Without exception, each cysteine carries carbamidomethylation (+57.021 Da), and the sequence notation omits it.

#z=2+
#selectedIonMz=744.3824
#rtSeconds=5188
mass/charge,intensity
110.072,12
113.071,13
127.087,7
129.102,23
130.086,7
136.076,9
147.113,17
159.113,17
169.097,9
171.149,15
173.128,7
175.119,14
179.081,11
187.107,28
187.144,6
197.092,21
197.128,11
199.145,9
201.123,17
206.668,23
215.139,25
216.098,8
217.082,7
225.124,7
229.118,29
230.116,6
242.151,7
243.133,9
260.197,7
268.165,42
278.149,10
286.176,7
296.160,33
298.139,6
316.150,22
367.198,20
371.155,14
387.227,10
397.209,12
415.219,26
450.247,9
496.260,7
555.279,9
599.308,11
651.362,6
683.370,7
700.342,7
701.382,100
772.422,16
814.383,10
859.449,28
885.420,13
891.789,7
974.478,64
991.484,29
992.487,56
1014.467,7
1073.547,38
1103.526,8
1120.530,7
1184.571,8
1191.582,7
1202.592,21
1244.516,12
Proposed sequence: VSVEVDSAPGTDLAK
Chance of being right: 99%
Calculated monoisotopic mass: 1486.7515 Da; Error: -0.8 ppm; Explained intensity: 55%; Cleavages seen: 8 of 14; From protein: Keratin, type I cytoskeletal 19 (KRT19, P08727); Neutral mass: 1486.750 Da; Stretches of unproven order: V1-S2, P9-A14
Annotated peaks: 129.102 is y1-H2O | 130.086 is y1-NH3 | 147.113 is y1 | 159.113 is a2 | 169.097 is b2-H2O | 187.107 is b2 | 201.123 is y2-NH3 | 217.082 is TD internal | 229.118 is VE internal | 268.165 is b3-H2O | 286.176 is b3 | 298.139 is SVE-H2O internal | 316.150 is SVE internal | 371.155 is DSAP internal | 387.227 is a4 | 397.209 is b4-H2O | 415.219 is b4 | 555.279 is PGTDLA internal | 683.370 is y7-H2O | 701.382 is y7 | 772.422 is y8 | 859.449 is y9 | 974.478 is y10 | 1073.547 is y11 | 1184.571 is y12-H2O | 1202.592 is y12

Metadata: The sample was taken from Homo sapiens. Sample conditions: strain: OVISE; material: cultured cells; genotype: ARID1A mutant with tet-inducible wild-type ARID1A; treatment: doxycycline (ARID1A induction); dose: 1 µg/ml; time: 96 h; medium: RPMI 1640 with 10% fetal calf serum. Ions fragmented via HCD.